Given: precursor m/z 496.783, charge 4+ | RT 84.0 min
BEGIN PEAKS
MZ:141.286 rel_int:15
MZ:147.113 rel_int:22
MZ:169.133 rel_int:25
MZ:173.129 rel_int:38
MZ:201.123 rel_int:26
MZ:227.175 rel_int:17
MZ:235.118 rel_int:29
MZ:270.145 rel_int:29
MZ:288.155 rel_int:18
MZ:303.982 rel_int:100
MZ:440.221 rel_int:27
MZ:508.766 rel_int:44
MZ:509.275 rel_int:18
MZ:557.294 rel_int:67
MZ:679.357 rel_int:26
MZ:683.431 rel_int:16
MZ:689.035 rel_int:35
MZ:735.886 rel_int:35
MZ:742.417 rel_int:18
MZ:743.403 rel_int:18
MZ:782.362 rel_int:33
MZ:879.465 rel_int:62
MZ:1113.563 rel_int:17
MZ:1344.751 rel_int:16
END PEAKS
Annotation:
| m/z | ion |
|---|---|
| 173.129 | a2 |
| 201.123 | b2 |
| 227.175 | int LI |
| 235.118 | int PH |
| 270.145 | b3-H2O |
| 288.155 | b3 |
| 508.766 | y8++ |
| 557.294 | y9++ |
| 679.357 | y11++ |
| 735.886 | y12++ |
| 742.417 | y6 |
| 879.465 | y7 |
| 1113.563 | y9 |
Interpretation: LSSLIIIMPHHVEPLER
How sure: 0.99
Mods: none; Cleavages seen: 8 of 16; Neutral mass: 1983.103 Da

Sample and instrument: Organism(s): Bos taurus. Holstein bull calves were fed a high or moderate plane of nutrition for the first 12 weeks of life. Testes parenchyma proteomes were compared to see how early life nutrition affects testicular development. Recorded for this sample: material: testes parenchyma. The peptides come from proteins digested with trypsin. The mass spectrometer used was Q Exactive, with HCD as the fragmentation method.